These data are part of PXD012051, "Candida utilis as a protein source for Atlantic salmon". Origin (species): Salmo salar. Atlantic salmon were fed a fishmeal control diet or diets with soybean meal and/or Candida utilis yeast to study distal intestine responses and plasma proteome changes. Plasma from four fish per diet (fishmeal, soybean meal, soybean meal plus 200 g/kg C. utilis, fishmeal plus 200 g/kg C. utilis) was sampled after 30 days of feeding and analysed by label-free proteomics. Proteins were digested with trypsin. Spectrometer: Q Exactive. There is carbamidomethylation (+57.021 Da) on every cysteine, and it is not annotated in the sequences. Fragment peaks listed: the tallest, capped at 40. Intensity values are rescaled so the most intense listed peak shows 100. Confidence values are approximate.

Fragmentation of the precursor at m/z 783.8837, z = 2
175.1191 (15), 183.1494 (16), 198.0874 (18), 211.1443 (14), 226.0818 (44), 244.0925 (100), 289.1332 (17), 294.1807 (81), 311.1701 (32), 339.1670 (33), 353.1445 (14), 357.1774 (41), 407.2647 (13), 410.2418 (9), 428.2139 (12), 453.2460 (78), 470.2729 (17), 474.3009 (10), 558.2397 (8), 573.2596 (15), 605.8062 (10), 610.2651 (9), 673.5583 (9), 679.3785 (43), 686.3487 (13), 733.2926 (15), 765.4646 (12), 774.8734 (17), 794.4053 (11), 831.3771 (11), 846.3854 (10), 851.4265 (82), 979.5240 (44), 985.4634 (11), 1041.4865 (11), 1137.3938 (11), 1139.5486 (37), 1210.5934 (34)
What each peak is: 294.1807 (y2), 407.2647 (y3), 679.3785 (y7), 794.4053 (y8), 851.4265 (y9), 979.5240 (y10), 1139.5486 (y11), 1210.5934 (y12), 605.8062 (y12²⁺), 244.0925 (b2), 357.1774 (b3), 428.2139 (b4), 226.0818 (b2-H2O), 339.1670 (b3-H2O), 774.8734 (precursor-H2O²⁺), 289.1332 (int. CK)
Rank 1: ENIACKGDSGGALFK
Chance of being right: 0.99
Elemental formula: C66H107N19O23S; Monoisotopic mass: 1565.7508 Da; Mass error: +1.3 ppm; Share of listed intensity explained: 63%; Source protein: C3/C5 convertase (LOC106563698, A0A1S3L2E5); Protein positions: 690-704; Species: Salmo salar